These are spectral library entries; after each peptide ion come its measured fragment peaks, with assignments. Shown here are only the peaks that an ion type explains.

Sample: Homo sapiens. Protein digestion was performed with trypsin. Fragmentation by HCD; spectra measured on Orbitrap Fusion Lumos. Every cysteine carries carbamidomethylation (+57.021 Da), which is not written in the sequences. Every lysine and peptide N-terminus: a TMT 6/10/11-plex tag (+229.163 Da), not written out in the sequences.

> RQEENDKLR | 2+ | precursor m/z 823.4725
175.118	81	y1
230.169	53	tag ion
386.272	68	b1
514.329	16	b2
615.369	16	a3
628.435	29	y3-NH3
643.372	42	b3
645.461	213	y3
671.358	14	b7-NH3 2+
679.878	23	b7 2+
736.409	71	b8 2+
743.467	22	y4-NH3
760.488	20	y4
772.415	48	b4
814.466	183	parent-H2O 2+
814.960	999	parent-NH3 2+
857.511	14	y5-NH3
874.529	38	y5
886.455	18	b5
984.454	54	b6-NH3
1001.482	261	b6
1003.572	42	y6
1132.620	19	y7
1242.647	19	y8-H2O
1243.655	23	y8-NH3
1260.673	53	y8
Match confidence: 99%

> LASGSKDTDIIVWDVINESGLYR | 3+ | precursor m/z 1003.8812
136.075	41	Imm-Y
159.091	30	Imm-W
175.118	113	y1
230.170	284	tag ion
315.260	67	a1
343.254	123	b1
414.291	66	b2
501.326	37	b3
559.334	267	b7 2+
595.319	124	y5
609.855	27	b8 2+
667.372	999	b9 2+
723.914	440	b10 2+
780.455	472	b11 2+
821.375	30	y7-NH3
829.990	342	b12 2+
838.406	113	y7
923.035	37	b13 2+
951.486	123	y8
980.544	277	b14 2+
998.210	137	parent-NH3 3+
1030.076	34	b15 2+
1030.571	65	b15 2+ iso1
1050.554	261	y9
1165.581	162	y10
1334.184	49	y22 2+
1351.660	203	y11
1450.730	143	y12
1563.804	51	y13
1676.883	38	y14
Match confidence: 99%

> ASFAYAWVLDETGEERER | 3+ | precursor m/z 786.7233
120.080	100	Imm-F
136.075	195	Imm-Y
159.091	965	Imm-W
175.118	293	y1
230.170	336	tag ion
230.634	100	y3 2+
273.210	86	a1
286.152	73	y2-H2O
295.154	116	y4 2+
301.207	97	b1
304.163	91	y2
388.241	72	b2
438.714	187	y7 2+
494.229	145	y8-H2O 2+
503.235	328	y8 2+
535.307	137	b3
606.346	433	b4
617.288	100	y10 2+
758.339	79	y6-NH3
769.409	517	b5
775.364	80	y6
781.057	148	parent-NH3 3+
840.446	999	b6
859.396	98	y7-NH3
876.905	69	y14 2+
988.443	129	y8-NH3
1005.450	82	y8
1026.527	203	b7
1029.482	84	y17 2+
1103.462	184	y9-NH3
1120.507	103	y9
1216.552	173	y10-NH3
1233.565	104	y10
Match confidence: 99%

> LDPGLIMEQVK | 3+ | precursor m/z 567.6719
230.170	628	tag ion
261.091	91	internal ME
343.255	79	b1
376.277	999	y1
389.151	49	internal MEQ
458.282	286	b2
475.344	616	y2
586.376	350	y3-NH3
603.402	229	y3
612.356	298	b4
697.441	210	a5
714.429	79	y4-H2O
715.419	518	y4-NH3
725.439	863	b5
732.445	227	y4
810.527	56	a6
838.522	394	b6
969.560	71	b7
Match confidence: 99%